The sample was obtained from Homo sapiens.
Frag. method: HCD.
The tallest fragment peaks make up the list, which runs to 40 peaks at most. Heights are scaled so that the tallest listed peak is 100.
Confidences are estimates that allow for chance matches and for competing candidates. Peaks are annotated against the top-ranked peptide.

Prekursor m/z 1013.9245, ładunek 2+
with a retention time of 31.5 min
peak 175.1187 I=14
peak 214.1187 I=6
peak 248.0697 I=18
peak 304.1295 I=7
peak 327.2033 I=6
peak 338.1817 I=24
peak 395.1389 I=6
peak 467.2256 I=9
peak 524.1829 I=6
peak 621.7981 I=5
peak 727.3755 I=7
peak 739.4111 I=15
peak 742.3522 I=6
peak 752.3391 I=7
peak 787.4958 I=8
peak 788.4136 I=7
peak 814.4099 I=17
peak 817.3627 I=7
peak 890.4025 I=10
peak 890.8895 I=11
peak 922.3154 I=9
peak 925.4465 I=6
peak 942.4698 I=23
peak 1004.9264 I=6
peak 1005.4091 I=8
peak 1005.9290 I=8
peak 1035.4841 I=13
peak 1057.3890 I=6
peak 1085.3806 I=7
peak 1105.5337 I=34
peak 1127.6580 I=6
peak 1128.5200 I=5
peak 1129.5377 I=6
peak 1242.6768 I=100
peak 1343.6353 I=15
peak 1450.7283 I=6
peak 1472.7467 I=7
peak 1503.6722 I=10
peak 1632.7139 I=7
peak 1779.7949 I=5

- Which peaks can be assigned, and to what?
  y8 1105.5337, y2 338.1817, y7 942.4698, b2 248.0697, y6 814.4099, y10 1343.6353, y1 175.1187, y13²⁺ 890.4025, y11 1503.6722, b7 922.3154, y3 467.2256, precursor-NH3²⁺ 1005.4091, y11²⁺ 752.3391, b8 1085.3806, y12 1632.7139, y5 727.3755, b4 524.1829, b3 395.1389, precursor-H2O²⁺ 1004.9264, y7-NH3 925.4465, a8 1057.3890, y9²⁺ 621.7981, y13 1779.7949

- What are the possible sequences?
  SC[Carbamidomethyl]FEC[Carbamidomethyl]THYQSFLEYR
How sure: very strong, 99%
Other possibilities: n/a

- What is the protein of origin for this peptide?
  Catechol O-methyltransferase (COMT, P21964), residues 237 to 251.

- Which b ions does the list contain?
  b2, b3, b4, b7 and b8.